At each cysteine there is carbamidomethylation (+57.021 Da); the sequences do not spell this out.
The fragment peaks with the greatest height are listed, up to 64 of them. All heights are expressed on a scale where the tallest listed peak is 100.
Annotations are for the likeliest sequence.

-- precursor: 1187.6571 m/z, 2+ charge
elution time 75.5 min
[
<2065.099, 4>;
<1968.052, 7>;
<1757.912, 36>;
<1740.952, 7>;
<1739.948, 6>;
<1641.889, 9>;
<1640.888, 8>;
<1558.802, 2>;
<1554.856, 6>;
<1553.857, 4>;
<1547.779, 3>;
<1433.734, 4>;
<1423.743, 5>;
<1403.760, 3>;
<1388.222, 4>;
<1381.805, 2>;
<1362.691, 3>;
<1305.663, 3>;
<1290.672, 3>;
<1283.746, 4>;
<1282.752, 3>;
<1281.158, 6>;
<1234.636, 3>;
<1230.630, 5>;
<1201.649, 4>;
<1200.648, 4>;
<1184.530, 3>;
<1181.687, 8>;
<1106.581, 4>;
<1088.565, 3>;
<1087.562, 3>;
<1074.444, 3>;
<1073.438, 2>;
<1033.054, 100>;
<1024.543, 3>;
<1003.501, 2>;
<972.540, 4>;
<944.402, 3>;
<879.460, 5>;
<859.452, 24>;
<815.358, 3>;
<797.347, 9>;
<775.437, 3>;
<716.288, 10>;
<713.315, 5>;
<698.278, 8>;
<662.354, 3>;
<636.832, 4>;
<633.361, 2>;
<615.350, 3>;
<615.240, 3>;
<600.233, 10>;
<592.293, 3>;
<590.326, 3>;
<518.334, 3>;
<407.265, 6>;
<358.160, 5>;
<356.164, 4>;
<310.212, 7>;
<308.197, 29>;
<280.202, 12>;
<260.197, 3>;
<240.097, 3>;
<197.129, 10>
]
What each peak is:
260.197 → y2
662.354 → y5
775.437 → y6
1106.581 → y9
1234.636 → y10
1362.691 → y11
1433.734 → y12
1547.779 → y13
1757.912 → y15
879.460 → y15²⁺
1968.052 → y17
2065.099 → y18
1033.054 → y18²⁺
197.129 → b2
310.212 → b3
407.265 → b4
1088.565 → y9-H2O
1024.543 → y18-NH3²⁺
308.197 → internal IPP
518.334 → internal PPLPL
Top hit: [Delta:H(2)C(2)]-LGIPPLPLNAQQTTELCELLK
Match confidence: fairly high
PTMs: an acetaldehyde adduct on the N-terminus | Calculated mass: 2373.2978 Da | Explained intensity: 51% | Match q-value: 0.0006 | Protein: Aconitate hydratase B (acnB, P74582) | Protein's organism: Synechocystis sp.

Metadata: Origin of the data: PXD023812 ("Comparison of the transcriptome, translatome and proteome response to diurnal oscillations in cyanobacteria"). The sample derives from Synechocystis sp. PCC 6803 substr. GT-I. Recorded for this sample: strain: PCC 6803 substrain GT-I; material: cells; medium: BG-11; setting: turbidostat photobioreactor, artificial day-night light regime, 7% CO2. Cleaved with trypsin. Spectra were recorded on Q Exactive HF using HCD fragmentation.